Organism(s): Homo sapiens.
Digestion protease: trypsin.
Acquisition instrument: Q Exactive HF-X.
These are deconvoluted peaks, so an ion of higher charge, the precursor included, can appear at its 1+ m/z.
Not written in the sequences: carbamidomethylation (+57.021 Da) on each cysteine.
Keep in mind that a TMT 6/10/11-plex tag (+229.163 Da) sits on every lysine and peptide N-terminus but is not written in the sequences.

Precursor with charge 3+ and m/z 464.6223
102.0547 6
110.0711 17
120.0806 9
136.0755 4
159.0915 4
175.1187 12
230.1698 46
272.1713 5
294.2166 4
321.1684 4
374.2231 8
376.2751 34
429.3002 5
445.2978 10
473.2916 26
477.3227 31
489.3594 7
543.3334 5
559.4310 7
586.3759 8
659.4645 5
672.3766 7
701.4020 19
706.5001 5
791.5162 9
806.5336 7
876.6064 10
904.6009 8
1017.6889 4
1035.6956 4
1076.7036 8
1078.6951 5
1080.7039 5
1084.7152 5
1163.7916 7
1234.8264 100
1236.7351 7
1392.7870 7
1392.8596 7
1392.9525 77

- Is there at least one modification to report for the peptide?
  No, nothing to report.

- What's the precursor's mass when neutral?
  1390.845 Da. Working: subtract the proton mass 1.00728 from the m/z, then multiply by 3.

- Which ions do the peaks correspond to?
  whole tag at 230.1698, b2 at 374.2231, y1 at 376.2751, a3 at 445.2978, b3 at 473.2916, y2 at 477.3227, b4 at 586.3759, b5 at 701.4020

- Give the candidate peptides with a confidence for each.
  SGVLDTLTK (99%)

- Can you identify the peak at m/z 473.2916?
  The ion b3 gives the peak at m/z 473.2916; it corresponds to the first 3 residues (SGV), charge 1+.